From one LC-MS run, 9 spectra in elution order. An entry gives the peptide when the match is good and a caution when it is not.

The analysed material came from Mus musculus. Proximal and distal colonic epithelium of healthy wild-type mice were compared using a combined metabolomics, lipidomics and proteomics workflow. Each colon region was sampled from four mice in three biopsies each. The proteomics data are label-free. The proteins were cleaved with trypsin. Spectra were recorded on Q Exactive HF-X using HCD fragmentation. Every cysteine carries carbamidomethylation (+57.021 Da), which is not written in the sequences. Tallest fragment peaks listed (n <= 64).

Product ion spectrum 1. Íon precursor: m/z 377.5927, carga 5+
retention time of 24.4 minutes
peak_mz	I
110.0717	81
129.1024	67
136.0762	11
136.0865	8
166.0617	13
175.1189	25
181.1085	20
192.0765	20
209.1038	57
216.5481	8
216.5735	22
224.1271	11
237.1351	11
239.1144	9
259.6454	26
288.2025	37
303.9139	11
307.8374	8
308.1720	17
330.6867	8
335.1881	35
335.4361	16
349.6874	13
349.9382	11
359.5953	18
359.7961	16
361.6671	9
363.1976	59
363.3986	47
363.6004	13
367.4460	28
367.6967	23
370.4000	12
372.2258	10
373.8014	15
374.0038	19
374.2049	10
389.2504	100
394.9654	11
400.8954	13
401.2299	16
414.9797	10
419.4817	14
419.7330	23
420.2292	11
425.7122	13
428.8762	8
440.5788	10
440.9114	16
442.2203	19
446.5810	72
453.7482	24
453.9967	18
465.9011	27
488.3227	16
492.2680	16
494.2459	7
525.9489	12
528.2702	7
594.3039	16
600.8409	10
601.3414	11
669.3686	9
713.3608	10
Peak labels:
y1 +R	175.1189
y2 +L	288.2025
y3 +T	389.2504
y4 +V	488.3227
b2 +AH	209.1038
b3 +V	308.1720
y3-NH3	372.2258
b5-H2O	528.2702
a2	181.1085
imm(H)	110.0717
Rank 1: AHVTHHPRSEDEVTLR (good, 90%)
Precursor error: -6.7 ppm | Neutral mass: 1882.927 Da | Order not fixed by the main ion series: A1-H2, T4-E12

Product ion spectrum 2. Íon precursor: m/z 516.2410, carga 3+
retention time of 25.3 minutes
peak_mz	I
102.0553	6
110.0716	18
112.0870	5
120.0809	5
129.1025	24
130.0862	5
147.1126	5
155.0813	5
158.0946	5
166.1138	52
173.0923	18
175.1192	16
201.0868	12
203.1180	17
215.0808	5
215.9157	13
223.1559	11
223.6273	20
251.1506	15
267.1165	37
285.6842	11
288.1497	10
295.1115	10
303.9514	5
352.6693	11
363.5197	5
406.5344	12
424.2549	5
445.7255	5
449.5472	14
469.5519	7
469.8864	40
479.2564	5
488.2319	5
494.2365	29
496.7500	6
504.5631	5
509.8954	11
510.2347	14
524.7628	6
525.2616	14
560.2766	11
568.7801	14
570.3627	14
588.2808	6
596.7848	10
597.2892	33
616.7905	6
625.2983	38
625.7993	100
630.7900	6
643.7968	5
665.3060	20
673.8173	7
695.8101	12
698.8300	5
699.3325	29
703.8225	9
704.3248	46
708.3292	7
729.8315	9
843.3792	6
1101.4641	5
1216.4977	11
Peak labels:
y1 +R	175.1192
y2^2 +R	166.1138
y3^2 +D	223.6273
y4^2 +E	288.1497
y5 +E	704.3248
y5^2	352.6693
y9^3	406.5344
y10^2 +E	673.8173
y10^3	449.5472
b2 +AE	201.0868
b7	843.3792
b9 +EE	1101.4641
b10 +D	1216.4977
y1-NH3	158.0946
y10-NH3^2	665.3060
y11-NH3^2	729.8315
a2	173.0923
precursor-H2O^3	510.2347
imm(E)	102.0553
imm(R-NH3)	112.0870
Rank 1: AEEERVEEEDRR (firm, 99%)
Precursor error: -0.5 ppm | Neutral mass: 1545.701 Da | Order not fixed by the main ion series: A1-E2, E4-E7

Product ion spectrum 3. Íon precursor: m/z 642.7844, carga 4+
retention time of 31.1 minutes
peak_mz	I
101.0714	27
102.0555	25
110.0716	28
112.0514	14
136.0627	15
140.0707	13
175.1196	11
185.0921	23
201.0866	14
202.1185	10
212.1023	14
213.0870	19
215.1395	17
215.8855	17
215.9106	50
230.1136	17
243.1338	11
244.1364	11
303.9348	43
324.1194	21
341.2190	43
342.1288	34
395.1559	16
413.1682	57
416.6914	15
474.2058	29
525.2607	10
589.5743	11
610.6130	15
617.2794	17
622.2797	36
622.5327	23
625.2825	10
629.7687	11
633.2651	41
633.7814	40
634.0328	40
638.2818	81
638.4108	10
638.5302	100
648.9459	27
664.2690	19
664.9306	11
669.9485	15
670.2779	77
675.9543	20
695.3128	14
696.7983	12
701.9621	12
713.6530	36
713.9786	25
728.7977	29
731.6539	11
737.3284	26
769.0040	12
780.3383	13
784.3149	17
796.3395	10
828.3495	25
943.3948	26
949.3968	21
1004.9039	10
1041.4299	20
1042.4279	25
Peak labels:
y1 +R	175.1196
y6	695.3128
y7^2 +H	416.6914
y8^2 +D	474.2058
y12^2	728.7977
y14^2 +AQ	828.3495
y16^2 +NQ	949.3968
y16^3	633.2651
y17^3 +Q	675.9543
y18^3 +L	713.6530
y19^3 +A	737.3284
y20^3 +E	780.3383
b2 +QT	230.1136
b16^3	625.2825
y12-CH4SO^2	696.7983
y13-NH3^2	784.3149
y17-NH3^2	1004.9039
b2-H2O	212.1023
b2-NH3	213.0870
b3-NH3	342.1288
b4-NH3	413.1682
b5-H2O	525.2607
a1	101.0714
a2	202.1185
precursor-H2O^4	638.2818
precursor-NH3^4	638.5302
int. EA	201.0866
imm(E)	102.0555
imm(H)	110.0716
Rank 1: QTEALQNQAQHQEDDHSQM(ox)GTR (firm, 99%)
Precursor error: +1.2 ppm | Neutral mass: 2567.108 Da | Order not fixed by the main ion series: Q1-T2, N7-Q8, A9-Q10, H11-D14, S17-T21

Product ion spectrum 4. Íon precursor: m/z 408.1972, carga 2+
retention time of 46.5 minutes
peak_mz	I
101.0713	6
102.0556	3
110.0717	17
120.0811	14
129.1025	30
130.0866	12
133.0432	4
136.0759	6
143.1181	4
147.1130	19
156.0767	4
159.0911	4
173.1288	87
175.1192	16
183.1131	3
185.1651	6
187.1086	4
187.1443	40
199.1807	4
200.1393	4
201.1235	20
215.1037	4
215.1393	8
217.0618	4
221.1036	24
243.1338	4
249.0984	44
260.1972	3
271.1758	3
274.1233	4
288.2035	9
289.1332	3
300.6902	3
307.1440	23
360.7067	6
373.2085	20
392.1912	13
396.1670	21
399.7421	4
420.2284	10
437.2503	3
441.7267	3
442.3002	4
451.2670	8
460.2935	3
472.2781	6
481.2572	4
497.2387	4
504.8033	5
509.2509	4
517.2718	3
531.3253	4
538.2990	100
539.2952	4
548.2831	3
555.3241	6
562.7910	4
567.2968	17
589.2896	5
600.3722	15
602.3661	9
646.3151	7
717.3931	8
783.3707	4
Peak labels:
y1 +K	147.1130
y2 +C	307.1440
y3 +L	420.2284
b4	396.1670
b5 +L	509.2509
y1-H2O	129.1025
y1-NH3	130.0866
y2-H2O	289.1332
imm(H)	110.0717
imm(C(cam))	133.0432
Rank 1: NGSHLCK (good, 85%) or something else (speculative, 15%)
Precursor error: +5.2 ppm | Neutral mass: 814.380 Da | Order not fixed by the main ion series: N1-H4

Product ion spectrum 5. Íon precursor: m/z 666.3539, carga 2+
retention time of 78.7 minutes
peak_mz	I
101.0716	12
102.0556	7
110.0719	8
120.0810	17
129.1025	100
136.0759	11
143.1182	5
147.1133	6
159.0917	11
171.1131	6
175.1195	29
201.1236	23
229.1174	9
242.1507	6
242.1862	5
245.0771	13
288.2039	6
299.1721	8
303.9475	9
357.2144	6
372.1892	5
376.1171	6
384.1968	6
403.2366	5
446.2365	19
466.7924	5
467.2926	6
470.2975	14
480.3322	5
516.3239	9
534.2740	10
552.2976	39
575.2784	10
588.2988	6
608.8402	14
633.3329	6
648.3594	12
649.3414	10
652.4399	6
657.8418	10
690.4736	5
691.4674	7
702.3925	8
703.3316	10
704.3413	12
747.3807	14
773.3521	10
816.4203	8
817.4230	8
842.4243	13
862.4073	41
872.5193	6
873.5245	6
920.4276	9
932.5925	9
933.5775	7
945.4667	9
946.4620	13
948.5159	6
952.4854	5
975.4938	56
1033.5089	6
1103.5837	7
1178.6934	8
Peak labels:
y1 +R	175.1195
y3 +LD	403.2366
y4 +M	534.2740
y5 +V	633.3329
y6 +N	747.3807
y7 +D	862.4073
y8 +L	975.4938
y9 +K	1103.5837
y9^2	552.2976
y10^2 +L	608.8402
b2 +DL	229.1174
b3 +K	357.2144
b4 +L	470.2975
a2	201.1236
precursor-NH3^2	657.8418
Rank 1: DLKLDNVMLDR (firm, 99%)
Precursor error: +1.3 ppm | Neutral mass: 1330.693 Da | Order not fixed by the main ion series: L9-D10

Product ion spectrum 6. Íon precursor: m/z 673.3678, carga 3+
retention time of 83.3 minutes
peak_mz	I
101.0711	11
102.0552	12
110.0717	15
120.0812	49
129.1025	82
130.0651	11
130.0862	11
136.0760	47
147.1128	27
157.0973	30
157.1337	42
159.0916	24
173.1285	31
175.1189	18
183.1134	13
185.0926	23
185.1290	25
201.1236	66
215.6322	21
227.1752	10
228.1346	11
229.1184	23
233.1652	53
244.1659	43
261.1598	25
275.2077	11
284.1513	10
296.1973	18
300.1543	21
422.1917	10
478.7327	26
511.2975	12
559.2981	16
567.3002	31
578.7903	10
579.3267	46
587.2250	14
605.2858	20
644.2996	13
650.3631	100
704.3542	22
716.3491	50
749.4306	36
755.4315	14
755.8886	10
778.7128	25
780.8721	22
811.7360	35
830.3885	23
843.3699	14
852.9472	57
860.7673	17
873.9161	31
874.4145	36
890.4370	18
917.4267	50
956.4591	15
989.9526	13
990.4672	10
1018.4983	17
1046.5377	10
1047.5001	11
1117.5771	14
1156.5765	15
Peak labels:
y1 +R	175.1189
y5	579.3267
y6 +A	650.3631
y7 +V	749.4306
y15^2	755.8886
y17^2 +PP	852.9472
b2 +LS	201.1236
b12	1156.5765
b12^2	578.7903
b2-H2O	183.1134
b3-H2O	296.1973
a2	173.1285
int. VAG	228.1346
imm(E)	102.0552
imm(H)	110.0717
imm(Y)	136.0760
Rank 1: LSLPPHEGPGGNLVAGALYR (good, 90%)
Precursor error: +3.5 ppm | Neutral mass: 2017.082 Da | Order not fixed by the main ion series: L1-S2, H6-N12, G16-Y19

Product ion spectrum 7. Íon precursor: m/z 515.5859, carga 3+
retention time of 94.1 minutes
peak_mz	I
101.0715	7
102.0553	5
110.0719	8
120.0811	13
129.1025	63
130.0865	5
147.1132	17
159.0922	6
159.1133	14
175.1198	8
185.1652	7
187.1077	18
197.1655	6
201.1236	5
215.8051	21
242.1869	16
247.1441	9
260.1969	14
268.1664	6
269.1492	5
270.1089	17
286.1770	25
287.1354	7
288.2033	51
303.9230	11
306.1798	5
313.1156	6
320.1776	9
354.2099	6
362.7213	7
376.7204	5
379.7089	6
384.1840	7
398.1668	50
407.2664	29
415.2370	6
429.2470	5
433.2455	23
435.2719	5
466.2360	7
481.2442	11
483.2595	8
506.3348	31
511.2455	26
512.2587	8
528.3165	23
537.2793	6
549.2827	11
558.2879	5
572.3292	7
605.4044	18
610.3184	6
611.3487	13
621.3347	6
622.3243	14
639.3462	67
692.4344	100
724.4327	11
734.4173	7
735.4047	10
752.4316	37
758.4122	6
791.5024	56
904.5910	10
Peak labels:
y1 +R	175.1198
y2 +L	288.2033
y3 +F	435.2719
y4 +H	572.3292
y5 +W	758.4122
y5^2	379.7089
y6^2 +V	429.2470
y8^2 +EE	558.2879
y8-H2O^2	549.2827
b3-H2O	313.1156
a1	102.0553
imm(H)	110.0719
imm(F)	120.0811
imm(W)	159.0922
Rank 1: ESNVEEVWHFLR (good, 90%)
Precursor error: -3.9 ppm | Neutral mass: 1543.736 Da | Order not fixed by the main ion series: E1-V4
Likely co-fragmented peptide: KIPGDQIVSVVFIK, 3+, precursor 514.98. Ions: y1 147.1132, b2 242.1869, y2 260.1969, y3 407.2664, y4 506.3348, y5 605.4044, b6 639.3462, y6 692.4344, b7 752.4316, y7 791.5024, y8 904.5910

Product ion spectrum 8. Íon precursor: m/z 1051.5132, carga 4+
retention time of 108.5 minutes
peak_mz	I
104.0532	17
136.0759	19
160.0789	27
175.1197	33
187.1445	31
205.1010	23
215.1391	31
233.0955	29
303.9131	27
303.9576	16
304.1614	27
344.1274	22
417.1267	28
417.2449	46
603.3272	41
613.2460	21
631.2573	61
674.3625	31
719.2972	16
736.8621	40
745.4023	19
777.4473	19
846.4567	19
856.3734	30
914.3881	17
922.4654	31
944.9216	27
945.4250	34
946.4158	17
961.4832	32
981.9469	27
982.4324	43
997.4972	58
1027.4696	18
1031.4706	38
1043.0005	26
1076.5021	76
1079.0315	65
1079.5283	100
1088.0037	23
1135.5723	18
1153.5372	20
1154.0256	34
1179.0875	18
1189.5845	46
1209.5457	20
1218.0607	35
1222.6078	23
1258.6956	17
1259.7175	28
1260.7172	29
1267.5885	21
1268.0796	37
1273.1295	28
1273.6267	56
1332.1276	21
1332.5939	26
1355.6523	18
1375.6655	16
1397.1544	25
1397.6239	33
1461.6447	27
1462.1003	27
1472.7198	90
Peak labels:
y1 +R	175.1197
y19^2	997.4972
y20^2 +Y	1079.0315
y21^2 +L	1135.5723
y22^2 +S	1179.0875
y23^2 +S	1222.6078
y24^2 +T	1273.1295
b7	777.4473
y13-NH3	1375.6655
b26-H2O^2	1397.1544
imm(M)	104.0532
imm(Y)	136.0759
y20^2 iso1	1079.5283
y24^2 iso1	1273.6267
Rank 1: TKASLYLSTNNGNMYTSSLYGCLASLLSHHSAQELAGSR (tentative, 60%) or something else (tentative, 40%)
Neutral mass: 4202.024 Da
Likely co-fragmented peptide: TLGEDDPWLDDTAAWIER, 2+, precursor 1051.99. Ions: b2 215.1391, y2 304.1614, y3 417.2449, y4 603.3272, b6 631.2573, y5 674.3625, y6 745.4023, b8 914.3881, b9 1027.4696, y9 1076.5021, y10 1189.5845, y12 1472.7198

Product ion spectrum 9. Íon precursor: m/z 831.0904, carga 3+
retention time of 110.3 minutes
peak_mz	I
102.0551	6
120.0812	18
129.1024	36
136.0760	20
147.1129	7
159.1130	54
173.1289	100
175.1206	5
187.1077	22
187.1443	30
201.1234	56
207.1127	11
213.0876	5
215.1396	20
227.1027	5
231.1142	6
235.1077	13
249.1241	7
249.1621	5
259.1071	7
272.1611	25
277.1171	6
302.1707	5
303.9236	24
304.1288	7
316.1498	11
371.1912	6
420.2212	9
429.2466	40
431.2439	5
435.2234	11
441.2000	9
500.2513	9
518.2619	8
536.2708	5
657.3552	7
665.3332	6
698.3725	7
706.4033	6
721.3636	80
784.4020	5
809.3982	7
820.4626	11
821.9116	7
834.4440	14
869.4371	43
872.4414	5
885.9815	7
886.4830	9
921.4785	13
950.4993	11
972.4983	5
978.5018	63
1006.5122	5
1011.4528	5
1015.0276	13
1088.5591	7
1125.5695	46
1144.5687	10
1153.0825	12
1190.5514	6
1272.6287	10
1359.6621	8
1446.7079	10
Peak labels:
y1 +K	147.1129
y12^2	706.4033
y14^2 +DI	820.4626
y15^2 +M	885.9815
y16^2 +E	950.4993
y17^2 +E	1015.0276
y18^2 +F	1088.5591
y19^2 +E	1153.0825
b2 +SV	187.1077
b3 +E	316.1498
y1-H2O	129.1024
y17-NH3^2	1006.5122
y19-NH3^2	1144.5687
a2	159.1130
imm(E)	102.0551
imm(F)	120.0812
y15^2 iso1	886.4830
Rank 1: SVEFEEMDILDQAALQHLFKK (good, 90%)
Precursor error: +1.2 ppm | Neutral mass: 2490.249 Da | Order not fixed by the main ion series: S1-V2, D8-I9, L10-K20
Likely co-fragmented peptide: TLSSFFGSLPGFSSAR, 2+, precursor 830.92. Ions: y1 175.1206, b2 215.1396, b3 302.1707, y4 420.2212, b5 536.2708, y7 721.3636, y8 834.4440, y9 921.4785, y10 978.5018, y11 1125.5695, y12 1272.6287, y13 1359.6621, y14 1446.7079